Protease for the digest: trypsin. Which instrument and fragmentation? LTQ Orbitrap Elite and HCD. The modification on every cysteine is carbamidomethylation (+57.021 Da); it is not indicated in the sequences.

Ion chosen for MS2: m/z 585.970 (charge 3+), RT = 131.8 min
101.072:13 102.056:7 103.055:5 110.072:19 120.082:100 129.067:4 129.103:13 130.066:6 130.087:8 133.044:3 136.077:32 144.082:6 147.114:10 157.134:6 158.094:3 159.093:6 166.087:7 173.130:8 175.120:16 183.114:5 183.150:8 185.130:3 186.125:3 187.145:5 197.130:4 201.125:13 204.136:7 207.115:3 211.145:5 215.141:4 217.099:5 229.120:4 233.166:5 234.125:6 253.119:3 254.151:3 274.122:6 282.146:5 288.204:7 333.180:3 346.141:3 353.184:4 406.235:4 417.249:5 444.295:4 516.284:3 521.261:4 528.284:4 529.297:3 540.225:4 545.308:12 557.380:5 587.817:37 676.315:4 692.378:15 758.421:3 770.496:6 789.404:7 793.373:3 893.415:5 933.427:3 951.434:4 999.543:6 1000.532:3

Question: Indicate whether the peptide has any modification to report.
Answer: Nope.

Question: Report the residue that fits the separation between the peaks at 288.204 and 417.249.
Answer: A difference of 129.045 is observed; it matches glutamate (E), residue mass 129.043.

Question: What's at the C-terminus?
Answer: R, that is, arginine.

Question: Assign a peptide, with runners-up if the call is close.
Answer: DWTHPGVASLFQEIR
Reliability: 99%

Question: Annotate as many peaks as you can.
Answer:
m/z 101.07: Q immonium
m/z 102.06: E immonium
m/z 110.07: H immonium
m/z 120.08: F immonium
m/z 158.09: y1-17
m/z 159.09: W immonium
m/z 175.12: y1
m/z 254.15: internal-PGV
m/z 274.12: a2
m/z 288.20: y2
m/z 417.25: y3
m/z 528.28: y4-17
m/z 540.23: b4
m/z 545.31: y4
m/z 692.38: y5
m/z 793.37: b7
m/z 933.43: b9-18
m/z 951.43: b9

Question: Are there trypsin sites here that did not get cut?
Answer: It has none.

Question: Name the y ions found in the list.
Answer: y1, y2, y3, y4 and y5.